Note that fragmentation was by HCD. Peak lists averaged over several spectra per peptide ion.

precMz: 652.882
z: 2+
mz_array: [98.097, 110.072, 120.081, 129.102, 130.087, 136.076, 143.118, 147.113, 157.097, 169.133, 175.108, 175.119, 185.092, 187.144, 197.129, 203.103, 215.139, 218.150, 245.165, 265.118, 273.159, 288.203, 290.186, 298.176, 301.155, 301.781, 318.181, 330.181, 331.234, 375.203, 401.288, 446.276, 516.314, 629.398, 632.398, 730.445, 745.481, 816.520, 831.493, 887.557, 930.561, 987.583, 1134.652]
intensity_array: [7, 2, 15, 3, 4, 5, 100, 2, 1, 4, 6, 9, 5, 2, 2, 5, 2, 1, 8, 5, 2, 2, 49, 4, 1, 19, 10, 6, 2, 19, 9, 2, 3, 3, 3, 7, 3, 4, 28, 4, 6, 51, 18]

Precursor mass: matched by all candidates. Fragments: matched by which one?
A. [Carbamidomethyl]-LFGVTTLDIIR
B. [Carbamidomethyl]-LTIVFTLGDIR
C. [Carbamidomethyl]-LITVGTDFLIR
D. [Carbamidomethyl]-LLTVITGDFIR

Answer A: [Carbamidomethyl]-LFGVTTLDIIR. The number of matched b and y ions is 12 for A, 3 for B, 4 for C and 3 for D.

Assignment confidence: almost certain
Labelled peaks: 120.081 is immonium F; 129.102 is GV-CO internal; 143.118 is a1; 157.097 is GV internal; 175.108 is TT-CO internal; 175.119 is y1; 185.092 is TT-H2O internal; 187.144 is TL-CO internal; 197.129 is TL-H2O internal; 203.103 is TT internal; 215.139 is TL internal; 288.203 is y2; 290.186 is a2; 318.181 is b2; 375.203 is b3; 401.288 is y3; 516.314 is y4; 629.398 is y5; 730.445 is y6; 831.493 is y7; 930.561 is y8; 987.583 is y9; 1134.652 is y10